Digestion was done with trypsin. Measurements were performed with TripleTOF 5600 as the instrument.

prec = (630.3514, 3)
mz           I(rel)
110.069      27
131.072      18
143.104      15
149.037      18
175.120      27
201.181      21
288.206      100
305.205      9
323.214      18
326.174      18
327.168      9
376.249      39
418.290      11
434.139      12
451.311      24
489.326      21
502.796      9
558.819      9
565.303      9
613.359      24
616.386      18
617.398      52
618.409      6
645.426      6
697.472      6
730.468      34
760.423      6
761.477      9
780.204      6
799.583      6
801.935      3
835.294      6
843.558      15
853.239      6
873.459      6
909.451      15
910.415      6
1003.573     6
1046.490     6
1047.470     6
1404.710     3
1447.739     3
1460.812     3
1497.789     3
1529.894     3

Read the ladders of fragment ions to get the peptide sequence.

The precursor is at m/z 630.3514, its charge is 3+, and its neutral mass is 1888.032 Da.

y-ion ladder, read starting at the C-terminus, from H2O plus a proton (19.018):
y1 175.120: +156.102 = R
y2 288.206: +113.086 = L/I
y ion 613.359: +325.153 = a gap (residues unknown)
y ion 760.423: +147.064 = F
y ion 1046.490: +286.067 = possibly C(+45.99) + H (order not shown)
Subtracting the last y ion from MH+: 842.55 = a gap (residues unknown)

b ladder, starting at 1.007 for a proton, read from the N-terminus:
b1 376.249: +375.242 = A with the terminal +304.21
b2 489.326: +113.077 = L/I
b3 617.398: +128.072 = Q
b4 730.468: +113.070 = L/I
b5 843.558: +113.090 = L/I

Sequence with mass gaps: [+304.2054]-ALQLL[286.067 Da]F[325.153 Da]LR. Read L as L or I.

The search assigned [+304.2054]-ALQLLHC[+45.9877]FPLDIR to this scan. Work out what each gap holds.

286.067 = HC[+45.9877] (calculated 286.056)
325.153 = PLD (calculated 325.164)
Total: 1888.037 Da calculated, 1888.032 Da from the precursor.

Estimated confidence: 0.99
Peak annotations: 288.206 y2, 617.398 b3, 376.249 b1, 730.468 b4, 175.120 y1, 110.069 immonium H, 613.359 y5, 489.326 b2, 843.558 b5, 565.303 b7²⁺, 760.423 y6, 1046.490 y8